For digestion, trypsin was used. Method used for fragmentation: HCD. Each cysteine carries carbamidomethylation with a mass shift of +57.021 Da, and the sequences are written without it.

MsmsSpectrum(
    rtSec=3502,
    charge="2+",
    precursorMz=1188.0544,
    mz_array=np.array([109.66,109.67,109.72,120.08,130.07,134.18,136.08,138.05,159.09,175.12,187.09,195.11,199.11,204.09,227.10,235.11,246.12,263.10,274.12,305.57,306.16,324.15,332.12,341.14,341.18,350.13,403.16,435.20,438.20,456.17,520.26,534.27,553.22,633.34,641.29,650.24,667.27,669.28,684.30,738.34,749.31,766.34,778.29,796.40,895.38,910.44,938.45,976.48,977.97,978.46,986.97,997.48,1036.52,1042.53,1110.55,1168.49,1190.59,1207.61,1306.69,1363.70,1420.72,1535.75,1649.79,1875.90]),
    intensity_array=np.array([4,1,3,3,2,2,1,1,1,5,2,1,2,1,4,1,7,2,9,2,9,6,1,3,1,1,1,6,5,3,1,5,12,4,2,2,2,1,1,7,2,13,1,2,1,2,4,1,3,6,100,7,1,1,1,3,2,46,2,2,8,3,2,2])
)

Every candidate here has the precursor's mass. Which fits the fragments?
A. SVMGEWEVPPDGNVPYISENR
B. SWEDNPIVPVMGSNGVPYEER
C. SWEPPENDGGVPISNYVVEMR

Candidate C. Matches (b and y ions) = 1 for A, 4 for B and 21 for C.

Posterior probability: 99%
Assignments: {"175.12": "y1", "306.16": "y2", "435.20": "y3", "534.27": "y4", "633.34": "y5", "796.40": "y6", "910.44": "y7", "997.48": "y8", "1110.55": "y9", "1207.61": "y10", "1306.69": "y11", "1363.70": "y12", "1420.72": "y13", "1535.75": "y14", "1649.79": "y15", "1875.90": "y17", "938.45": "y17++", "986.97": "y18++", "274.12": "b2", "403.16": "b3", "1168.49": "b11", "1190.59": "y10-NH3", "977.97": "y18-H2O++", "978.46": "y18-NH3++", "246.12": "a2", "195.11": "int(PP)", "199.11": "int(EP-CO)", "227.10": "int(EP)", "324.15": "int(EPP)", "341.14": "int(PEN)", "438.20": "int(PPEN)", "456.17": "int(PEND)", "553.22": "int(PPEND)", "136.08": "immonium Y", "159.09": "immonium W"}